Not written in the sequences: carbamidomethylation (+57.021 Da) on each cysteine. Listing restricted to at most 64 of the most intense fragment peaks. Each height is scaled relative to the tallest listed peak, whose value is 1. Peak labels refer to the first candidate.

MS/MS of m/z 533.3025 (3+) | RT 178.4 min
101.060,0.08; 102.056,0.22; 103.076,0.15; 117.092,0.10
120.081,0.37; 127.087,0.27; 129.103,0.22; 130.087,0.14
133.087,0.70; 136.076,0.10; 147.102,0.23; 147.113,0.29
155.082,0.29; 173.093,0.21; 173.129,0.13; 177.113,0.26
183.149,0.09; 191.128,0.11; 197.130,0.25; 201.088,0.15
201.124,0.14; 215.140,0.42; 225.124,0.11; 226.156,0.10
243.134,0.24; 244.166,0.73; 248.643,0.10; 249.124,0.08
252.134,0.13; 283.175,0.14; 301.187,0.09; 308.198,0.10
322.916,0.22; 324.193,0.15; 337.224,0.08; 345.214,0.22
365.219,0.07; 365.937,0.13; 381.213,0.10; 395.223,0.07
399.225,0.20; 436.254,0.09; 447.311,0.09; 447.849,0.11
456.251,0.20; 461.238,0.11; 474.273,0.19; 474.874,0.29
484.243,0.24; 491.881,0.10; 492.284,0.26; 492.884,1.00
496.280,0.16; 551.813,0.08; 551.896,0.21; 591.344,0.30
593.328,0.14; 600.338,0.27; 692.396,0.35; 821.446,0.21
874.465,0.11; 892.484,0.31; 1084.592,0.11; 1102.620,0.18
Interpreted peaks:
y2: 244.166
a2: 215.140
immonium F: 120.081
y6: 692.396
y8: 892.484
y5: 591.344
y1: 147.113
GP internal: 155.082
GP-CO internal: 127.087
y11^2+: 600.338
y4: 492.284
b2: 243.134
y3: 345.214
y1-H2O: 129.103
a1: 102.056
y7: 821.446
AE-CO internal: 173.093
b4: 399.225
y4-H2O: 474.273
y10: 1102.620
b5: 496.280
b3-H2O: 324.193
AE internal: 201.088
b6: 593.328
TV internal: 201.124
y1-NH3: 130.087
TV-CO internal: 173.129
GPP internal: 252.134
y8-H2O: 874.465
b2-H2O: 225.124
y10-H2O: 1084.592
b4-H2O: 381.213
y2-H2O: 226.156
PPL internal: 308.198
y10^2+: 551.813
FT internal: 249.124
GPPL internal: 365.219
Assignment: ELVGPPLAETVFTPK
Certainty: near certain, 99%
Modified residues: none; Formula: C75H120N16O22; Monoisotopic mass: 1596.8763 Da; Matched intensity: 59%; Bond coverage: 12 of 14

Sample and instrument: Taxonomy: Homo sapiens. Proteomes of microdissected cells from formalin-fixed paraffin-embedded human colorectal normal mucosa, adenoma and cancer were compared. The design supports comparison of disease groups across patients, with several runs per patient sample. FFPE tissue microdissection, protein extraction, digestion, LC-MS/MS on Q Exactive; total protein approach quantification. Enzyme: trypsin. The spectra were recorded with HCD fragmentation.